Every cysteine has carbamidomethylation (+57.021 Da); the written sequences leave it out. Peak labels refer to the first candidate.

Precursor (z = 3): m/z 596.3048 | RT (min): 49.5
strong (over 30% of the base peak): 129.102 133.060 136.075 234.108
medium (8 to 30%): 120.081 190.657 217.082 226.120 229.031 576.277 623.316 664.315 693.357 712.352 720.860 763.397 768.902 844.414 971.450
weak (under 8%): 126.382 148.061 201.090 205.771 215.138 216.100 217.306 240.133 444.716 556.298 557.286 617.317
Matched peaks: 133.06 is y1 +N | 234.11 is y2 +T | 693.36 is b6 | 971.45 is b8 +YD | 664.32 is b11++ +KNN | 720.86 is b12++ +L | 216.10 is y2-H2O | 217.08 is y2-NH3 | 557.29 is y5-NH3 | 226.12 is b2-NH3 | 576.28 is b5-H2O | 712.35 is b12-NH3++ | 215.14 is int. LT | 136.08 is imm(Y)
Peptide candidates:
- KNYTSVYDKNNLLTN (high, 90%)
Formula: C78H123N21O27; Backbone bonds with an ion: 6 of 14; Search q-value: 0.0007; Source protein: Guanine deaminase (GDA, Q9Y2T3); Residues: 259-273; Taxon: Homo sapiens; Precursor neutral mass: 1785.893 Da; Residues the ladder does not order: K1-V6, Y7-D8, K9-N11

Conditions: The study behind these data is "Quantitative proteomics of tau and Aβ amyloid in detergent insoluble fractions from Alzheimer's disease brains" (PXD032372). Derived from Homo sapiens. Recorded for this sample: material: frontal cortex; clinical group: Alzheimer's disease. Digestion: Lys-N. Spectra were acquired by HCD fragmentation; the instrument was Orbitrap Eclipse.